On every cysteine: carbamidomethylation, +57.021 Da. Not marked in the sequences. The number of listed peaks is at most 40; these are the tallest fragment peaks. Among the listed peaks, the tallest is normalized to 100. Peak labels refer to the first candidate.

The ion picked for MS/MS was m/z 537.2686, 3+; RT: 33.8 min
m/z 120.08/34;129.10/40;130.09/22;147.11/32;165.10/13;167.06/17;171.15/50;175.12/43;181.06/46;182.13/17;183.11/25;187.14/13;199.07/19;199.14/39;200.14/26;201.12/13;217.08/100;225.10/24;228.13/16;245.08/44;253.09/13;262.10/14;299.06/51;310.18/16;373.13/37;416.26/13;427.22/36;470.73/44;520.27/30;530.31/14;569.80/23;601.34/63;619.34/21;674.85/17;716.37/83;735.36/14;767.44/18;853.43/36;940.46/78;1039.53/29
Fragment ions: 175.12 (y1), 416.26 (y3), 530.31 (y4), 601.34 (y5), 716.37 (y6), 853.43 (y7), 427.22 (y7^2+), 940.46 (y8), 470.73 (y8^2+), 1039.53 (y9), 520.27 (y9^2+), 569.80 (y10^2+), 619.34 (y11^2+), 245.08 (b2), 373.13 (b3), 674.85 (y12-NH3^2+), 217.08 (a2), 171.15 (internal VV-CO), 199.14 (internal VV), 200.14 (internal QV-CO), 225.10 (internal SH), 228.13 (internal QV), 253.09 (internal HD)
Top candidate: DEQVVVSHDANLQR
Certainty: very strong, 99%
Theoretical neutral mass: 1608.7856 Da
Precursor error: -1.0 ppm
Intensity explained: 69%
Bond coverage: 11 of 13
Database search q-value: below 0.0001
From protein: Glycerophosphodiester phosphodiesterase domain containing 1 (gdpd1, A0A8C4E752)
Position in protein: 78-91
Protein's organism: Dicentrarchus labrax
Residues the ladder does not order: D1-E2, L12-Q13

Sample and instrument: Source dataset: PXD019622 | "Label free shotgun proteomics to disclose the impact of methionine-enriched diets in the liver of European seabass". Species: Dicentrarchus labrax. Experimental condition: material: liver; time: 85 days of feeding. The proteins were cleaved with trypsin. Data acquired on Q Exactive.